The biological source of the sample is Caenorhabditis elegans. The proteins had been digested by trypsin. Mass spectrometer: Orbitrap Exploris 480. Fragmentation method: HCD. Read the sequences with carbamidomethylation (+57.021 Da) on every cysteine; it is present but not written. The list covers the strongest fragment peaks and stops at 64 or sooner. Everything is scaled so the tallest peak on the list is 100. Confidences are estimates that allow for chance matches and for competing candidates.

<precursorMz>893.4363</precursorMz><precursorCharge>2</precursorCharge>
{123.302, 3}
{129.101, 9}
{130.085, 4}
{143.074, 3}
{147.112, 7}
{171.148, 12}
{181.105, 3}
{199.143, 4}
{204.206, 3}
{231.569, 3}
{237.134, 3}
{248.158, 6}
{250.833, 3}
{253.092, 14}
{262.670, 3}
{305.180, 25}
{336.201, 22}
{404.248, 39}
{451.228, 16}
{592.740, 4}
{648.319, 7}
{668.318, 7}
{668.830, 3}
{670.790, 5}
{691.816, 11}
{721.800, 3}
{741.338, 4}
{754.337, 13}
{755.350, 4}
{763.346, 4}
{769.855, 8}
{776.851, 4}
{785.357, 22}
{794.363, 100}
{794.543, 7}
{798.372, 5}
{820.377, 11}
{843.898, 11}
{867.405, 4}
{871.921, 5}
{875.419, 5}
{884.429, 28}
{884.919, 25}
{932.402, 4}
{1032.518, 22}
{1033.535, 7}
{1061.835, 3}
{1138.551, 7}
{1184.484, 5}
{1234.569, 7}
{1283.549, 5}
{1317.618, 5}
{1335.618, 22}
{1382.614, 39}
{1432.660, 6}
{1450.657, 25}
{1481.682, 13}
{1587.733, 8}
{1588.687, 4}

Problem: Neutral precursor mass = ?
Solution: A neutral mass of 1784.858 Da follows from (m/z − 1.00728) × 2.

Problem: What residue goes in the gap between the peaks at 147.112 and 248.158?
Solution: Delta = 101.046; match: threonine (T) (residue mass 101.048).

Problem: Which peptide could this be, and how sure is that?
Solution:
#1 VVHDTSDLRDEDVGTK (near certain, 99%)

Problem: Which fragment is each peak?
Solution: y1-18 = 129.101; y1-17 = 130.085; y1 = 147.112; a2 = 171.148; b2 = 199.143; int(VH) = 237.134; y2 = 248.158; int(HD) = 253.092; y3 = 305.180; b3 = 336.201; y4 = 404.248; b4 = 451.228; y6 = 648.319; y12(2+) = 668.318; b12(2+) = 691.816; b13(2+) = 741.338; b7 = 754.337; y7 = 763.346; b14(2+) = 769.855; y14-18(2+) = 785.357; y14(2+) = 794.363; b15(2+) = 820.377; y15(2+) = 843.898; b8 = 867.405; parent-18(2+) = 884.429; parent-17(2+) = 884.919; y9 = 1032.518; b10 = 1138.551; y11 = 1234.569; y12-18 = 1317.618; y12 = 1335.618; b12 = 1382.614; y13-18 = 1432.660; y13 = 1450.657; b13 = 1481.682; y14 = 1587.733

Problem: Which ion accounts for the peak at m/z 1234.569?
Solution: At m/z 1234.569 the ion is y11, which denotes the last 11 residues (SDLRDEDVGTK), charge 1+.

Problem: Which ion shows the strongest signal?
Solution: Assignment for m/z 794.363: y14(2+), i.e. the last 14 residues (HDTSDLRDEDVGTK), charge 2+.

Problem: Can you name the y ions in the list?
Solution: y1, y2, y3, y4, y6, y7, y9, y11, y12, y13, y14 and y15.

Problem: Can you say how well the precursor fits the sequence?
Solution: Theoretical m/z 893.4343; mass error +2.2 ppm.